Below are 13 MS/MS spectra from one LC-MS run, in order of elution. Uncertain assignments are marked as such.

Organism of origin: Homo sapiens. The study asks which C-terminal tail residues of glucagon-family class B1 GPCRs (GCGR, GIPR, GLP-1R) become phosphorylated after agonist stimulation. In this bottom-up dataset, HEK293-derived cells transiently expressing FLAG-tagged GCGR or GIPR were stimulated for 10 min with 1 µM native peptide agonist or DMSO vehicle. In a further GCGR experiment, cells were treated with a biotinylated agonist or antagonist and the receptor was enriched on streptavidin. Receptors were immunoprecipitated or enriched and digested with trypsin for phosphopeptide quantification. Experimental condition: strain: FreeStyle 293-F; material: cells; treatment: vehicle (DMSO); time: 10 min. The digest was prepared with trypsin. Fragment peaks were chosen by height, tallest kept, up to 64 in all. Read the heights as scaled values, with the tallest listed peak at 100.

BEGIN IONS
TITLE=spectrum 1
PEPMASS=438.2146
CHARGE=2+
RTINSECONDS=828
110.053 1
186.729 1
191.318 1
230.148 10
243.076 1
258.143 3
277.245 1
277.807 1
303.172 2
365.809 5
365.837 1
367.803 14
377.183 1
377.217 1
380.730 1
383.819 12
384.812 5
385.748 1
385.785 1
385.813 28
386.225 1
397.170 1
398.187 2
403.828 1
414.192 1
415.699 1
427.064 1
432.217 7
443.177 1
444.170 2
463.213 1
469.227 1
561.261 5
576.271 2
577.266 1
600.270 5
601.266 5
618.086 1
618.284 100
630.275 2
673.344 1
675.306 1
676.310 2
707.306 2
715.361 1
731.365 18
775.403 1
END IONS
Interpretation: no confident match
Neutral mass: 874.415 Da

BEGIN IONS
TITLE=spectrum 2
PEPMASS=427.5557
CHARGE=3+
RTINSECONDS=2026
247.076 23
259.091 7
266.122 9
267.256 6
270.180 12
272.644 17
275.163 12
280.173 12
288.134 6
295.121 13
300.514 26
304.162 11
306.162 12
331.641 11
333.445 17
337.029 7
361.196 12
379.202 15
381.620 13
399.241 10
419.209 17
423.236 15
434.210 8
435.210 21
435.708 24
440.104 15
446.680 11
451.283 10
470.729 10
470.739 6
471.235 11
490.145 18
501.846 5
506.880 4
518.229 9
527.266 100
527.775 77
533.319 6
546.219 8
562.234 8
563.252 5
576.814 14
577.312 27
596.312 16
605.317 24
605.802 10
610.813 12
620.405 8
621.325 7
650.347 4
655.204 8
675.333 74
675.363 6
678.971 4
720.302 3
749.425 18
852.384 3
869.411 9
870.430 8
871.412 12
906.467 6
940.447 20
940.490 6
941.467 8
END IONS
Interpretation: AGVLAH[Carbamidomethyl]LEEER, 75%
Neutral mass: 1279.645 Da
Fragment annotation:
GVL internal 270.18
y2 304.16
y6++ 435.21
y7++ 470.73
y8++ 527.27
y10-H2O++ 596.31
y10++ 605.32
y5 675.33
y6-NH3 852.38
y6 869.41
y7 940.45

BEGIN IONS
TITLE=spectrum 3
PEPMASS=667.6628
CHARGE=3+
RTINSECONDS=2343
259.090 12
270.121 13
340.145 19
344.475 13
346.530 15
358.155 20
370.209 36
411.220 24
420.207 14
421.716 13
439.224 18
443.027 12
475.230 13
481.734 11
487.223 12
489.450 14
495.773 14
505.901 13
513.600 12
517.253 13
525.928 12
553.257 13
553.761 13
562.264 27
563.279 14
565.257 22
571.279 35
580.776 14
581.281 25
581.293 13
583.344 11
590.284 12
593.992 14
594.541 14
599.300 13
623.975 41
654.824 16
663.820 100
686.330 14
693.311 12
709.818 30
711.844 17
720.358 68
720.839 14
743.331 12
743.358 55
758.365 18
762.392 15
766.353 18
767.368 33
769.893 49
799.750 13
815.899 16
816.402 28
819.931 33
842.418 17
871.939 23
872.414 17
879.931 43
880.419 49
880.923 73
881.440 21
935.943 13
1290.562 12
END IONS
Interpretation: LQQVLQMESHIQSTSDR with an M+1 precursor, 45%; else LQQ[Deamidated]VLQMESHIQSTSDR, 15%; else LQ[Deamidated]QVLQMESHIQSTSDR, 15%
Neutral mass: 1999.967 Da (M+1 peak)
Fragment annotation for the first candidate:
b3 370.21
y5 565.26
y6 693.31
y12++ 709.82
y13++ 766.35
y14++ 815.90
y14++ M+1 816.40
y15++ 879.93
y11 1290.56

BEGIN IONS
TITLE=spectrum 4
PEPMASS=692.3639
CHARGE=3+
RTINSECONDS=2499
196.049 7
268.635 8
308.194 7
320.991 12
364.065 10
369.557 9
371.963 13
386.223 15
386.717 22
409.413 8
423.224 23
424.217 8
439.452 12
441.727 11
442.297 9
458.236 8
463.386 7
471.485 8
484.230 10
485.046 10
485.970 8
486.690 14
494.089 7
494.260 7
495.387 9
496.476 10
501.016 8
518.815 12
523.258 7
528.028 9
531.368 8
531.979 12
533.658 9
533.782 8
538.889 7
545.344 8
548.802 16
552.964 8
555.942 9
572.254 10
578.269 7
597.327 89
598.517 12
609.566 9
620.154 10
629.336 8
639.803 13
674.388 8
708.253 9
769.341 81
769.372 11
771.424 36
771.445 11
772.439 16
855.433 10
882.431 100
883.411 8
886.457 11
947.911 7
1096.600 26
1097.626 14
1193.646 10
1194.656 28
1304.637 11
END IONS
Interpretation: [Carbamidomethyl]-RAPEEELPPLDPEEIRK, 25%
Neutral mass: 2074.070 Da
Fragment annotation:
LPP internal 308.19
y6++ 386.22
PPLD internal 423.22
b7++ 441.73
y4 545.34
y9++ 548.80
y10++ 597.33
y5 674.39
b6 769.34
y6 771.45
b7 882.43
y7 886.46
y9 1096.60
y10 1193.65
b11 1304.64

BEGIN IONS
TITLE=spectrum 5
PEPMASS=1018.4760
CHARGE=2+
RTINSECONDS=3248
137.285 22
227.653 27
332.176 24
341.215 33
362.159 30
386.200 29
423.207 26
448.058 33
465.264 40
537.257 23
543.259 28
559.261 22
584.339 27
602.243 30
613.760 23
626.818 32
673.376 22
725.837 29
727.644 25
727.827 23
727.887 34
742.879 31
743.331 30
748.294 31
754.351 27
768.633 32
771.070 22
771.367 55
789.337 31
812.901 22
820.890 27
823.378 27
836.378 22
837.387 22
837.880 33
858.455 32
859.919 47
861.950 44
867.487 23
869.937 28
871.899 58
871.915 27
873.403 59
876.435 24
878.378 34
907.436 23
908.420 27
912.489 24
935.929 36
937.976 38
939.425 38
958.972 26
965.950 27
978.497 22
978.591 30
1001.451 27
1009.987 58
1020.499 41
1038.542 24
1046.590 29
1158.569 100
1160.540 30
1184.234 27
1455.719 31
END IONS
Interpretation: ASC[Carbamidomethyl]PWYLPWHHHVAAGF, 40%
Neutral mass: 2034.937 Da
Fragment annotation:
b5 602.24
b13++ 836.38
b14++ 871.90
b7 878.38
b15++ 907.44
b16++ 935.93
y15++ 939.43
y10 1158.57

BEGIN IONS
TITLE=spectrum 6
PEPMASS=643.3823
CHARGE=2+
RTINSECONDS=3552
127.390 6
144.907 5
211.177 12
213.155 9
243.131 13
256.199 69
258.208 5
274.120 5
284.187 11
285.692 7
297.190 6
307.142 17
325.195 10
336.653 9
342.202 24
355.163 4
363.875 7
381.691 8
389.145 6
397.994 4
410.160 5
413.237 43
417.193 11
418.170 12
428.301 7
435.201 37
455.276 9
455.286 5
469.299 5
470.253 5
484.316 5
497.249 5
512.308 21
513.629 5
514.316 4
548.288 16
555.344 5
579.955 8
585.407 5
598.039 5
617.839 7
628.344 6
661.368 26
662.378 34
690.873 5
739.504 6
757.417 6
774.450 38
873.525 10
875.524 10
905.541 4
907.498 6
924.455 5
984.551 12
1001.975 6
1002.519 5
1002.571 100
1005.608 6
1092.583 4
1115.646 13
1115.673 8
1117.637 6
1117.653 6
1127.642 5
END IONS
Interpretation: [Carbamidomethyl]-LLEVIILQC[Carbamidomethyl]K, 90%
Monoisotopic mass: 1284.7475 Da; Bond coverage: 8 of 9; Neutral mass: 1284.750 Da; Order not fixed by the main ion series: C9-K10
Fragment annotation:
LE internal 243.13
a2 256.20
y2 307.14
LEV internal 342.20
b3 413.24
y3-H2O 417.19
y3-NH3 418.17
y3 435.20
LEVI internal 455.29
b4 512.31
y4 548.29
y5 661.37
y6-NH3 757.42
y6 774.45
y7 873.53
y8-H2O 984.55
y8 1002.57
y9 1115.65

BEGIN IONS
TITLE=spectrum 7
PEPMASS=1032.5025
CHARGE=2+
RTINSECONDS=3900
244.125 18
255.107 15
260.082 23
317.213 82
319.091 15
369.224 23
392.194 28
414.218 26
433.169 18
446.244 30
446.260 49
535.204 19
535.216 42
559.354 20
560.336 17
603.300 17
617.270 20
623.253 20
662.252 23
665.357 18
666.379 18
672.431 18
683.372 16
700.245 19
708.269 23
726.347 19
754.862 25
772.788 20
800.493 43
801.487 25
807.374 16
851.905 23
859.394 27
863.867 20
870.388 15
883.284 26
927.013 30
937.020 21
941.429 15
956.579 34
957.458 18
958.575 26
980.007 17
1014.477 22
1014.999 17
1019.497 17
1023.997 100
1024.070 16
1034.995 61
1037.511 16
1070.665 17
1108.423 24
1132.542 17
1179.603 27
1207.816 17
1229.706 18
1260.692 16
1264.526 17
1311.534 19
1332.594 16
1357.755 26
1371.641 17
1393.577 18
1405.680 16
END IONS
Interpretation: [Carbamidomethyl]-GTGFDGDQC[Carbamidomethyl]LGVQLLELGK, 70%
Neutral mass: 2062.990 Da
Fragment annotation:
b3-H2O 255.11
y3 317.21
y4 446.26
b5 535.22
y5 559.35
y6 672.43
y7 800.49
y9 956.58
precursor-NH3++ 1024.00
b10 1108.42
y11 1229.71
b12 1264.53
y12 1357.76

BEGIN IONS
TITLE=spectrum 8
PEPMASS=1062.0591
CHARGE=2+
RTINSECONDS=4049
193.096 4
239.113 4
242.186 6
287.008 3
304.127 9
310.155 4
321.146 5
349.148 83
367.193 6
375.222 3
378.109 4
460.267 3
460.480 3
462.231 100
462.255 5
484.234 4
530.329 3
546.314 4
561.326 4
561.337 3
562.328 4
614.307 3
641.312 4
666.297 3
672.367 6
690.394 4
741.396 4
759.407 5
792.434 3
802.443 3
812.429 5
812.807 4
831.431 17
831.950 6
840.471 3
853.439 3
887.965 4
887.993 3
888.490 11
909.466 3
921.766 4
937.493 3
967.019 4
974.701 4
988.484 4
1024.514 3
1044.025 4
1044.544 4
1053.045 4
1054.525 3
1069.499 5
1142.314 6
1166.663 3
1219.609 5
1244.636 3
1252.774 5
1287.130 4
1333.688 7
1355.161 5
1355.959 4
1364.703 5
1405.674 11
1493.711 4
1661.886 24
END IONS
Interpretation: [Carbamidomethyl]-YQIPLSADQLFTQSVLDK, 40%
Neutral mass: 2122.104 Da
Fragment annotation:
a1 193.10
b2 349.15
y3 375.22
b3 462.23
y5 561.33
b5 672.37
b6-H2O 741.40
b6 759.41
b7-H2O 812.43
y15++ 831.43
y16++ 887.99
y8 937.49
precursor-H2O++ 1053.05
b11 1333.69
y12 1364.70
y15 1661.89

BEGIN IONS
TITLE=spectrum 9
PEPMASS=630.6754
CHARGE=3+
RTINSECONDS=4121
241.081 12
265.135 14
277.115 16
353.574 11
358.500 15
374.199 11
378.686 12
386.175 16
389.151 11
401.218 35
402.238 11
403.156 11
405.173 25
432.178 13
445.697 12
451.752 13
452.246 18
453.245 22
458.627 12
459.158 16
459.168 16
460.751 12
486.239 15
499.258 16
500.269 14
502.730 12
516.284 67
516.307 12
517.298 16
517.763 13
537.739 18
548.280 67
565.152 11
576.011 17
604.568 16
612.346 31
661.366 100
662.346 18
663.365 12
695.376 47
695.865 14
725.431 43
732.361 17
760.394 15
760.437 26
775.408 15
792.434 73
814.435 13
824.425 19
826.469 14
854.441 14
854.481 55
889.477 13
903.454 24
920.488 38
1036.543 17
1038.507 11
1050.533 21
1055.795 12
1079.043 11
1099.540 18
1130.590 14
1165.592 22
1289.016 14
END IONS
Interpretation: [Carbamidomethyl]-RGDLIIEFEVIFPER, 60%; else RGD[Carbamidomethyl]LIIEFEVIFPER, 5%
Neutral mass: 1889.004 Da
Fragment annotation for the first candidate:
b3 386.18
y3 401.22
b4 499.26
y4 548.28
b5 612.35
y5 661.37
b11-NH3++ 663.37
b6 725.43
y6 760.44
b7 854.48
y7 889.48
y8 1036.54
b9 1130.59
y9 1165.59

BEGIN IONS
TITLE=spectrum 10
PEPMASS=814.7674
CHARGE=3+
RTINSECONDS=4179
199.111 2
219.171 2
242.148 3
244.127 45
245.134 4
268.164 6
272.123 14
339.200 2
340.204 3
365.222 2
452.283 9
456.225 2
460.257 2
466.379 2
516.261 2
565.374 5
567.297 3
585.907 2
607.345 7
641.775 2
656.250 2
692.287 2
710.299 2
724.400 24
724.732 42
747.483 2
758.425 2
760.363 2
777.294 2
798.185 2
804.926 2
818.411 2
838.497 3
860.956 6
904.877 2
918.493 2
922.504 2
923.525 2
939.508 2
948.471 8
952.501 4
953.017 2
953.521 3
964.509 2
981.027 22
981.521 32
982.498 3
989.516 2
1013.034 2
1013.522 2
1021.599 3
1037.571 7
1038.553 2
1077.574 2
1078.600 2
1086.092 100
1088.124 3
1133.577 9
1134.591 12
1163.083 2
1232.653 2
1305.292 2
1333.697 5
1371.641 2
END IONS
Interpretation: [Carbamidomethyl]-DVPIGAIIC[Carbamidomethyl]ITVGKPEDIEAFK, 60%; else D[Carbamidomethyl]VPIGAIIC[Carbamidomethyl]ITVGKPEDIEAFK, 5%
Neutral mass: 2441.280 Da
Fragment annotation for the first candidate:
IGA internal 242.15
a2 244.13
PIG internal 268.16
b2 272.12
PIGA internal 339.20
y3 365.22
PIGAII internal 565.37
y10++ 567.30
y5 607.35
y20+++ 724.40
y20+++ M+1 724.73
b16++ 860.96
b17++ 918.49
y8 948.47
y17++ 952.50
y18++ 981.03
y18++ M+1 981.52
y19++ 1037.57
y20-NH3++ 1077.57
y20++ 1086.09
y10 1133.58
y10 M+1 1134.59
y11 1232.65
y12 1333.70

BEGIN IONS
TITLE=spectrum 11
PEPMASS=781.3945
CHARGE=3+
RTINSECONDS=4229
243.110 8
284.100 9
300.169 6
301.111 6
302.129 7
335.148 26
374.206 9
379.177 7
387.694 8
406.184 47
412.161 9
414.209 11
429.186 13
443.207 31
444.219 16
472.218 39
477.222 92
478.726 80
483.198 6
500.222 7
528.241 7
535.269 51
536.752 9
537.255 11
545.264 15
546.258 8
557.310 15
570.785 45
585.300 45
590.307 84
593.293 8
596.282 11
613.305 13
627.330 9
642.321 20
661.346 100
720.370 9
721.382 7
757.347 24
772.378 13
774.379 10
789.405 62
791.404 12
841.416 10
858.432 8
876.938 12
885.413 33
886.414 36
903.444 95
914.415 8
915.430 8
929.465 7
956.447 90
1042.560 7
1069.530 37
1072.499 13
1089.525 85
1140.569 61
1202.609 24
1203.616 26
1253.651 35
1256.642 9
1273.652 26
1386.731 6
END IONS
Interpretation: LNNALGEEVEALISELC[Carbamidomethyl]KPNE, 60%
Neutral mass: 2341.162 Da
Fragment annotation:
y9-NH3++ 536.75
y9-NH3++ M+1 537.26
y9++ 545.26
y10-NH3++ 593.29
b8 841.42
b10 1069.53
y9-NH3 1072.50
y9 1089.53
b11 1140.57
y10 1202.61
y10 M+1 1203.62
b12 1253.65
y11-NH3 1256.64
y11 1273.65

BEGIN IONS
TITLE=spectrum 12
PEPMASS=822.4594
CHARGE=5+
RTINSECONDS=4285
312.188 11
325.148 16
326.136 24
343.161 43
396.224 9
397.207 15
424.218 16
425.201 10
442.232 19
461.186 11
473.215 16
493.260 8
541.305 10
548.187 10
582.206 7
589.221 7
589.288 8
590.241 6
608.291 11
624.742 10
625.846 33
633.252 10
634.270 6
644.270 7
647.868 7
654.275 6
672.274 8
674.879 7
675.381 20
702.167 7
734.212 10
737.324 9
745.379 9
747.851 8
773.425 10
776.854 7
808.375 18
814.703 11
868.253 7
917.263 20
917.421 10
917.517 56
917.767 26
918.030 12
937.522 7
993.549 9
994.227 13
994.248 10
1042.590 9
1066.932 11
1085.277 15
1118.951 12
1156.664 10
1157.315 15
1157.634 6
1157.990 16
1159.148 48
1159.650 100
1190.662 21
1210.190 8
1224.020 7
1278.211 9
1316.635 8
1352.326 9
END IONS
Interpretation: QVDVPTLTGAFGILAAHVPTLQVLRPGLVVVHAEDGTTSK with an M+1 precursor, 90%
Monoisotopic mass: 4106.2528 Da; Bond coverage: 13 of 39; Source protein: ATP synthase F(1) complex subunit delta, mitochondrial (ATP5F1D, P30049); Neutral mass: 4107.261 Da (M+1 peak); Order not fixed by the main ion series: Q1-D3, P5-T6, G9-A10, G12-V18, P19-V31, G36-K40
Fragment annotation:
b3-H2O 325.15
b3-NH3 326.14
b3 343.16
b4-H2O 424.22
b4-NH3 425.20
b4 442.23
y9++ 473.22
y5 493.26
y6 608.29
y7 737.32
y8 808.38
y29+++ 993.55
y30+++ 1042.59
y32+++ 1085.28
y33+++ 1118.95
y34+++ 1156.66
y22++ 1159.15
y22++ M+1 1159.65

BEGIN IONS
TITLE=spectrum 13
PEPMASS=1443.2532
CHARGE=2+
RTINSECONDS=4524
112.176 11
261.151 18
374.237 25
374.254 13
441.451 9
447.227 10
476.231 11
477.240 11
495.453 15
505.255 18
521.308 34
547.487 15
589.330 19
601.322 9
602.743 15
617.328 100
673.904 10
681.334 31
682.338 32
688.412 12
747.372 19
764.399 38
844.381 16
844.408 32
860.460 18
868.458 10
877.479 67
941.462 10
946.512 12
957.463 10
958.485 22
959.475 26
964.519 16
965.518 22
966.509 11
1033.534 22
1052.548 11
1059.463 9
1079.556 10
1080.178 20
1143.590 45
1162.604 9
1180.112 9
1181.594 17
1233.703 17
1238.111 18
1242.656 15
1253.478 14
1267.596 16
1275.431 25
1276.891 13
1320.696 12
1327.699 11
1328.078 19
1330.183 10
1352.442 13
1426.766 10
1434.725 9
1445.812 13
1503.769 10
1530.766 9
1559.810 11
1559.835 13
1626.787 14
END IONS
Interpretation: [Carbamidomethyl]-LGFEIFLSSFQGFLVSVLYC[Carbamidomethyl]FINK, 65%
Neutral mass: 2884.492 Da
Fragment annotation:
y2 261.15
y3 374.24
GFEI internal 447.23
y4 521.31
b5 617.33
y5 681.33
b6 764.40
y6 844.41
b7 877.48
b8-H2O 946.51
b8 964.52
b9-H2O 1033.53
y18-H2O++ 1052.55
y9 1143.59
y10 1242.66
y22-H2O++ 1320.70
precursor-NH3++ 1434.73
b13 1530.77
y13 1559.84